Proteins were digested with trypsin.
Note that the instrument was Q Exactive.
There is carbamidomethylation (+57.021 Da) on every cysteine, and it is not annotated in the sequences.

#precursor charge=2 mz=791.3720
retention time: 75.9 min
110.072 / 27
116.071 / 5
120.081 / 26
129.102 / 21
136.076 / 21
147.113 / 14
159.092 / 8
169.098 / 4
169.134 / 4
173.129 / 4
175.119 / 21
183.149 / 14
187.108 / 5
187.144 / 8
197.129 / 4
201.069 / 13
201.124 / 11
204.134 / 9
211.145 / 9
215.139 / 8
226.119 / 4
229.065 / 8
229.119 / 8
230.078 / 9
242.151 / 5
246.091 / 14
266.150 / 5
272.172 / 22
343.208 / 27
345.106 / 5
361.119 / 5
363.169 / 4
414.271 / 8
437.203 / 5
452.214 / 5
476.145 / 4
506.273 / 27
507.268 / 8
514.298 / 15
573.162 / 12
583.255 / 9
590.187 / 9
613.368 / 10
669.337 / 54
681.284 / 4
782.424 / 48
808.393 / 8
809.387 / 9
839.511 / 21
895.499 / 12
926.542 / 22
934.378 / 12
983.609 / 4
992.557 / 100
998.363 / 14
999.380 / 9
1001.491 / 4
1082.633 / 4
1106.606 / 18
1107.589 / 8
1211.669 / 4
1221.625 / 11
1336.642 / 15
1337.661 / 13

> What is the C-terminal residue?
R, arginine.

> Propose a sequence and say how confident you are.
MNDDNPILYYAPR [99%]

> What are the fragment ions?
y1 175.119, y2 272.172, y3 343.208, y4 506.273, y5 669.337, y6 782.424, y7 895.499, y8 992.557, y9 1106.606, y10 1221.625, y11 1336.642, b2 246.091, b3 361.119, b4 476.145, b5 590.187, b2-NH3 229.065, b5-NH3 573.162, int AP 169.098, int PI-CO 183.149, int PI 211.145, int ND 230.078, int NDD 345.106, Imm-Y 136.076